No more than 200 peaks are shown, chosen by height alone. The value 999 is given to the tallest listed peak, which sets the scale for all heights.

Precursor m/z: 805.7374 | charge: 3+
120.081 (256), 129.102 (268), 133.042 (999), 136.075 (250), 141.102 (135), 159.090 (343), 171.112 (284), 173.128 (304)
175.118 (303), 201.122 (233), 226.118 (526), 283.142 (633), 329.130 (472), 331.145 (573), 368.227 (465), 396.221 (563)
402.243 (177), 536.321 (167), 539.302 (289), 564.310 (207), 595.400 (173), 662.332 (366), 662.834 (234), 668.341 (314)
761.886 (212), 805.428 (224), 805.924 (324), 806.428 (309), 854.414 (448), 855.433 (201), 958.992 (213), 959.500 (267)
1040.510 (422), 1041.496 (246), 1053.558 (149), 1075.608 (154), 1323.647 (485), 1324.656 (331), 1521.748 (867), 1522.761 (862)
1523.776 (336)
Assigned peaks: 175.118 [y1 +R], 402.243 [y4 +AGV], 539.302 [y5 +H], 668.341 [y6 +E], 854.414 [y7 +W], 1040.510 [y8 +W], 1323.647 [y11 +PSV], 662.332 [y11^2], 1521.748 [y13 +PT], 958.992 [y17^2], 171.112 [b2 +VA], 331.145 [b3 +C[Carbamidomethyl]], 226.118 [internal-PQ], 396.221 [internal-PQGL], 564.310 [internal-PAPQGL], 133.042 [imm(C(cam))], 159.090 [imm(W)], 662.834 [y11^2 M+1], 959.500 [y17^2 M+1], 1324.656 [y11 M+1], 1522.761 [y13 M+1], 1523.776 [y13 M+2]
Best match: VAC[Carbamidomethyl]PAPQGLPTPSVWWEHAGVR
Match confidence: secure
Modifications: carbamidomethylation on C3
Matched intensity: 65%
Cleavages seen: 11 of 21
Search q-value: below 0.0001
Measured neutral mass: 2414.190 Da
Order taken from the database: V1-A2, P4-A5, P6-L9, P10-T11, P12-V14, A19-V21

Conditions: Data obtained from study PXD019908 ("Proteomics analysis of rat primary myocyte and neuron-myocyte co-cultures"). Material from Rattus norvegicus was analysed. The protease used was trypsin. Mass spectrometer used: Q Exactive.